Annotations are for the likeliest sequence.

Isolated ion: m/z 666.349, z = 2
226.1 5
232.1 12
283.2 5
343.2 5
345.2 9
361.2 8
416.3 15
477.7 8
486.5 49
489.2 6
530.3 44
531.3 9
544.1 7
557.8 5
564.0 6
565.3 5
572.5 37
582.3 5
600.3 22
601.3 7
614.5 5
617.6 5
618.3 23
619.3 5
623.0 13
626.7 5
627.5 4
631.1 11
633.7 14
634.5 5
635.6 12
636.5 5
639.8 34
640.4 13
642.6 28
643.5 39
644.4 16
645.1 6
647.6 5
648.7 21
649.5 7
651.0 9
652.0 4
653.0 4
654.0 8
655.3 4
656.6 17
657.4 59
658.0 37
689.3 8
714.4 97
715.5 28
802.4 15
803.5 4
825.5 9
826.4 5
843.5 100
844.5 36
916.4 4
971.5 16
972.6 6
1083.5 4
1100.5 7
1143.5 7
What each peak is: 232.1 is y2+, 345.2 is y3+, 416.3 is y4+, 530.3 is y5+, 643.5 is y6+, 714.4 is y7+, 843.5 is y8+, 971.5 is y9+, 486.5 is y9++, 1143.5 is y11+, 572.5 is y11++, 623.0 is y12++, 361.2 is b4+, 489.2 is b5+, 618.3 is b6+, 689.3 is b7+, 802.4 is b8+, 916.4 is b9+, 1100.5 is b11+, 825.5 is y8-H2O+, 343.2 is b4-H2O+, 600.3 is b6-H2O+, 1083.5 is b11-NH3+, 657.4 is parent-H2O++, 531.3 is y5+ isotope, 619.3 is b6+ isotope, 644.4 is y6+ isotope, 715.5 is y7+ isotope, 803.5 is b8+ isotope, 844.5 is y8+ isotope, 972.6 is y9+ isotope
Candidates:
* STGDKEALNAIGR (firm)
PTMs: none
Molecular formula: C54H94N18O21
Matched intensity: 69%
Bond coverage: 10 of 12
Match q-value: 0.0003
Residues whose order the peaks leave open: G3-D4, G12-R13

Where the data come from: Proteolytic enzyme: trypsin. Instrument: LTQ Orbitrap, CID. Fragments were measured at unit resolution, so match them within 0.5 m/z.